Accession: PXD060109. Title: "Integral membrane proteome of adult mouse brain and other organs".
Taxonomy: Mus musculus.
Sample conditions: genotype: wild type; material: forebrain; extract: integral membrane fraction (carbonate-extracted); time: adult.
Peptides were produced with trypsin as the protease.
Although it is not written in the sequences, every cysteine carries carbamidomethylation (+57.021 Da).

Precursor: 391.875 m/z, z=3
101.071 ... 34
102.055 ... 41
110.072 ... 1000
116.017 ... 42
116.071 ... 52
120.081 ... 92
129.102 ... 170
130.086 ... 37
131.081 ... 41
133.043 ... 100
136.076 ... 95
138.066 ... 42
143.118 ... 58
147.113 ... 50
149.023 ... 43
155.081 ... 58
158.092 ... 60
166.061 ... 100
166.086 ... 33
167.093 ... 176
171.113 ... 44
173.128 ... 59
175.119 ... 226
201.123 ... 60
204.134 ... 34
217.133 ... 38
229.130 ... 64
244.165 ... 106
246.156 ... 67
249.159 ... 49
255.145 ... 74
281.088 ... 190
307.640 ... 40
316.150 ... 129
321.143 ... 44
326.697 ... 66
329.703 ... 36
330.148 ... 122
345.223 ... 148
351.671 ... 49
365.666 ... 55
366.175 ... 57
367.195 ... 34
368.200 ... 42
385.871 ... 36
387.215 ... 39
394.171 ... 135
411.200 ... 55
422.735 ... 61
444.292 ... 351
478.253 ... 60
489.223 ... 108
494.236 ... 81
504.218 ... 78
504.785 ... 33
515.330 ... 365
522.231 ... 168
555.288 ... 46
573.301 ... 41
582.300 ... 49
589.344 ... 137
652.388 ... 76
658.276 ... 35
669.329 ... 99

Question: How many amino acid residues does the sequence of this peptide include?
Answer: Number of residues: 10.

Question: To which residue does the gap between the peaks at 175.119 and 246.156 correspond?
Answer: The peaks are 71.037 apart, matching alanine (A) with residue mass 71.037.

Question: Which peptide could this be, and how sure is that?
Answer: (+27.99)-HDLQHAVVAR
Match confidence: good

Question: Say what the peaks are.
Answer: imm(H) = 110.072, y5 = 515.330, y4 = 444.292, y1 = 175.119, b2 = 281.088, b4 = 522.231, y3 = 345.223, b3 = 394.171, b5^2 = 330.148, b1 = 166.061, a4 = 494.236, b4-H2O = 504.218, y6 = 652.388, y2 = 246.156, y6^2 = 326.697, y2-NH3 = 229.130, y1-NH3 = 158.092, internal-AV-CO = 143.118, a3 = 366.175, b6^2 = 365.666, internal-AV = 171.113, b5-H2O^2 = 321.143, a1 = 138.066, parent-H2O^3 = 385.871, imm(Q) = 101.071, y9^2 = 504.785

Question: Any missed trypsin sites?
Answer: Missed cleavages: none.

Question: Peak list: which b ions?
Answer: b1, b2, b3, b4, b5 and b6.

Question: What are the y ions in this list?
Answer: y1, y2, y3, y4, y5, y6 and y9.